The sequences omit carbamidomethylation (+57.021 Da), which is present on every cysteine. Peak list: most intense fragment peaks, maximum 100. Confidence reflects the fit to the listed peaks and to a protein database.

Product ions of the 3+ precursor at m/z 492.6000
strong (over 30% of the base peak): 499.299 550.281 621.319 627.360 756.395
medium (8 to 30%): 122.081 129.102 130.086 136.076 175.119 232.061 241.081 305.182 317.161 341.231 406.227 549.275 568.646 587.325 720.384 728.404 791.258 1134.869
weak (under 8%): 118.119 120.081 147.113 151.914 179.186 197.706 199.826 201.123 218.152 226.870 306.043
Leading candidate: RLASAQEVAGSTSAK [99%]
Chemical formula: C60H106N20O23
Monoisotopic mass: 1474.7740 Da
Error: +2.8 ppm
Share of listed intensity explained: 73%
Backbone bonds with an ion: 10 of 14
Protein: UPF0688 protein C1orf174 (C1orf174, Q8IYL3)
Taxon: Homo sapiens
Interpreted peaks: 129.102 -> y1-H2O, 130.086 -> y1-NH3, 147.113 -> y1, 201.123 -> y2-NH3, 218.152 -> y2, 305.182 -> y3, 341.231 -> b3, 406.227 -> y4, 499.299 -> b5, 550.281 -> y6, 621.319 -> y7, 627.360 -> b6, 720.384 -> y8, 728.404 -> a7, 756.395 -> b7

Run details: This one is from Homo sapiens. Fragmentation type: HCD.